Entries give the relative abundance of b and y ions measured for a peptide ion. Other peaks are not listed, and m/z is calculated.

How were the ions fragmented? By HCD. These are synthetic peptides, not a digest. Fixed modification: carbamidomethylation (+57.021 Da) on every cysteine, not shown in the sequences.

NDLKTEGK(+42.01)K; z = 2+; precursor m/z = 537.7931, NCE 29
Ion at 147.113, int. 24 [y_1]
Ion at 230.077, int. 63 [b_2]
Ion at 317.218, int. 6 [y_2]
Ion at 343.161, int. 35 [b_3]
Ion at 366.716, int. 13 [y_6²⁺]
Ion at 374.240, int. 25 [y_3]
Ion at 423.258, int. 88 [y_7²⁺]
Ion at 480.772, int. 31 [y_8²⁺]
Ion at 503.282, int. 15 [y_4]
Ion at 572.304, int. 3 [b_5]
Ion at 604.330, int. 100 [y_5]
Ion at 701.346, int. 5 [b_6]
Ion at 732.425, int. 67 [y_6]
Ion at 758.368, int. 2 [b_7]
Ion at 845.509, int. 31 [y_7]
Ion at 928.473, int. 8 [b_8]
Ion at 960.536, int. 2 [y_8]

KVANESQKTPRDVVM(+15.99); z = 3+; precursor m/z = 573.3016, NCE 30
Ion at 166.053, int. 72 [y_1]
Ion at 228.171, int. 9 [b_2]
Ion at 265.122, int. 13 [y_2]
Ion at 481.260, int. 6 [y_8²⁺]
Ion at 493.767, int. 17 [b_9²⁺]
Ion at 542.293, int. 7 [b_5]
Ion at 588.806, int. 9 [y_10²⁺]
Ion at 629.325, int. 7 [b_6]
Ion at 677.857, int. 17 [b_12²⁺]
Ion at 710.348, int. 10 [y_12²⁺]
Ion at 727.392, int. 35 [b_13²⁺]
Ion at 732.371, int. 55 [y_6]
Ion at 745.867, int. 100 [y_13²⁺]
Ion at 757.384, int. 12 [b_7]
Ion at 776.926, int. 81 [b_14²⁺]
Ion at 795.401, int. 53 [y_14²⁺]
Ion at 833.419, int. 26 [y_7]
Ion at 885.479, int. 5 [b_8]
Ion at 961.514, int. 11 [y_8]

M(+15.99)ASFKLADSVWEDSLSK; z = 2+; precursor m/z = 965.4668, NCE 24
Ion at 147.113, int. 14 [y_1]
Ion at 219.080, int. 29 [b_2]
Ion at 234.145, int. 36 [y_2]
Ion at 306.112, int. 21 [b_3]
Ion at 347.229, int. 7 [y_3]
Ion at 434.261, int. 43 [y_4]
Ion at 453.180, int. 14 [b_4]
Ion at 549.288, int. 21 [y_5]
Ion at 581.275, int. 29 [b_5]
Ion at 678.330, int. 29 [y_6]
Ion at 691.326, int. 14 [b_12²⁺]
Ion at 694.359, int. 50 [b_6]
Ion at 739.380, int. 21 [y_13²⁺]
Ion at 765.396, int. 29 [b_7]
Ion at 792.356, int. 14 [b_14²⁺]
Ion at 812.914, int. 14 [y_14²⁺]
Ion at 856.430, int. 57 [y_15²⁺]
Ion at 864.410, int. 50 [y_7]
Ion at 880.423, int. 93 [b_8]
Ion at 892.414, int. 36 [b_16²⁺]
Ion at 1050.510, int. 100 [y_9]
Ion at 1066.524, int. 36 [b_10]
Ion at 1165.537, int. 50 [y_10]
Ion at 1236.574, int. 79 [y_11]
Ion at 1252.603, int. 21 [b_11]
Ion at 1349.658, int. 100 [y_12]
Ion at 1381.646, int. 14 [b_12]
Ion at 1477.753, int. 36 [y_13]
Ion at 1496.673, int. 43 [b_13]
Ion at 1583.705, int. 14 [b_14]
Ion at 1624.822, int. 21 [y_14]
Ion at 1696.789, int. 21 [b_15]
Ion at 1783.821, int. 14 [b_16]

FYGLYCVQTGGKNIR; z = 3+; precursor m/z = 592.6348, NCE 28
Ion at 175.119, int. 2 [y_1]
Ion at 311.139, int. 11 [b_2]
Ion at 368.160, int. 12 [b_3]
Ion at 402.246, int. 2 [y_3]
Ion at 437.249, int. 1 [y_8²⁺]
Ion at 481.245, int. 1 [b_4]
Ion at 486.783, int. 3 [y_9²⁺]
Ion at 566.798, int. 15 [y_10²⁺]
Ion at 644.384, int. 6 [y_6]
Ion at 648.330, int. 37 [y_11²⁺]
Ion at 704.872, int. 8 [y_12²⁺]
Ion at 733.383, int. 100 [y_13²⁺]
Ion at 745.432, int. 9 [y_7]
Ion at 814.914, int. 15 [y_14²⁺]
Ion at 873.490, int. 10 [y_8]
Ion at 972.559, int. 4 [y_9]
Ion at 1132.589, int. 3 [y_10]

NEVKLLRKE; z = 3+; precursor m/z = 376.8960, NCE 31
Ion at 148.060, int. 44 [y_1]
Ion at 244.093, int. 10 [b_2]
Ion at 273.174, int. 9 [y_4²⁺]
Ion at 276.155, int. 6 [y_2]
Ion at 329.716, int. 28 [y_5²⁺]
Ion at 343.161, int. 6 [b_3]
Ion at 393.763, int. 57 [y_6²⁺]
Ion at 432.257, int. 20 [y_3]
Ion at 443.298, int. 91 [y_7²⁺]
Ion at 507.819, int. 36 [y_8²⁺]
Ion at 545.341, int. 65 [y_4]
Ion at 658.425, int. 100 [y_5]
Ion at 786.520, int. 23 [y_6]

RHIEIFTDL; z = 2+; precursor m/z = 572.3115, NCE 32
Ion at 132.102, int. 19 [y_1]
Ion at 247.129, int. 36 [y_2]
Ion at 268.651, int. 18 [b_4²⁺]
Ion at 294.167, int. 7 [b_2]
Ion at 325.193, int. 21 [b_5²⁺]
Ion at 348.177, int. 9 [y_3]
Ion at 398.727, int. 6 [b_6²⁺]
Ion at 407.251, int. 14 [b_3]
Ion at 449.251, int. 7 [b_7²⁺]
Ion at 495.245, int. 3 [y_4]
Ion at 506.764, int. 8 [b_8²⁺]
Ion at 536.294, int. 86 [b_4]
Ion at 649.378, int. 100 [b_5]
Ion at 796.446, int. 53 [b_6]
Ion at 897.494, int. 18 [b_7]
Ion at 1012.521, int. 40 [b_8]

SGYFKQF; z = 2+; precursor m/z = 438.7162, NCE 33
Ion at 145.061, int. 84 [b_2]
Ion at 166.086, int. 89 [y_1]
Ion at 285.158, int. 20 [y_4²⁺]
Ion at 294.145, int. 81 [y_2]
Ion at 308.124, int. 60 [b_3]
Ion at 366.689, int. 5 [y_5²⁺]
Ion at 422.240, int. 100 [y_3]
Ion at 455.193, int. 6 [b_4]
Ion at 569.308, int. 77 [y_4]
Ion at 711.346, int. 26 [b_6]
Ion at 732.372, int. 6 [y_5]
Ion at 789.393, int. 9 [y_6]

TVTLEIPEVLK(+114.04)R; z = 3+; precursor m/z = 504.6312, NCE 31
Ion at 175.119, int. 6 [y_1]
Ion at 201.123, int. 23 [b_2]
Ion at 265.674, int. 2 [y_3²⁺]
Ion at 302.171, int. 7 [b_3]
Ion at 315.208, int. 3 [y_4²⁺]
Ion at 415.255, int. 3 [b_4]
Ion at 417.257, int. 11 [y_2]
Ion at 428.256, int. 68 [y_6²⁺]
Ion at 484.798, int. 6 [y_7²⁺]
Ion at 530.341, int. 26 [y_3]
Ion at 544.298, int. 10 [b_5]
Ion at 629.409, int. 23 [y_4]
Ion at 656.385, int. 1 [y_10²⁺]
Ion at 657.382, int. 4 [b_6]
Ion at 758.452, int. 16 [y_5]
Ion at 855.505, int. 100 [y_6]
Ion at 883.477, int. 1 [b_8]
Ion at 968.589, int. 8 [y_7]
Ion at 1097.631, int. 8 [y_8]